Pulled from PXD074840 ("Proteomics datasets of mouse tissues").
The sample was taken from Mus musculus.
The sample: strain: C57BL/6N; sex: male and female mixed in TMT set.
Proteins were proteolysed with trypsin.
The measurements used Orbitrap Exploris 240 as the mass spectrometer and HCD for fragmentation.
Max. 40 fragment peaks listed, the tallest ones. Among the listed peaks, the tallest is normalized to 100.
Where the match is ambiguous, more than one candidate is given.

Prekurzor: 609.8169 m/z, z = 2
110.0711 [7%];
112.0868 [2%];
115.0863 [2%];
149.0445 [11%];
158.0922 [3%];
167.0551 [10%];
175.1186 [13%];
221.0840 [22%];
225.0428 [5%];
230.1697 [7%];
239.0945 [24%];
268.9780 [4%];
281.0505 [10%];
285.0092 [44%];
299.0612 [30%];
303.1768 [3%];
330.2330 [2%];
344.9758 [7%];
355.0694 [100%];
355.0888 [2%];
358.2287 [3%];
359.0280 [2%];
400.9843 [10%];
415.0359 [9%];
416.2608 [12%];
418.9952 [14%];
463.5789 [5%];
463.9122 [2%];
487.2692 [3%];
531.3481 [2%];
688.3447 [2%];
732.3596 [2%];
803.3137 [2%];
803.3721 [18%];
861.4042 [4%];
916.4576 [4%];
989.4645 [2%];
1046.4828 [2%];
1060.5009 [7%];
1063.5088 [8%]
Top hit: (+229.16)-QESGGDLQR, probability 99%
Modified residues: a TMT 6/10/11-plex tag on the N-terminus
Calculated monoisotopic mass: 1217.6203 Da
Precursor error: -0.9 ppm
Intensity explained: 19%
Bonds covered: 6 of 8
Protein: Integrin alpha-3 (Itga3, Q62470)
Position in protein: 287-295
Marked peaks: 175.1186 (y1), 303.1768 (y2), 416.2608 (y3), 732.3596 (y7), 861.4042 (y8), 358.2287 (b1), 487.2692 (b2), 688.3447 (b5), 803.3721 (b6), 916.4576 (b7), 158.0922 (y1-NH3), 330.2330 (a1), 112.0868 (imm(R-NH3)), 230.1697 (tag ion)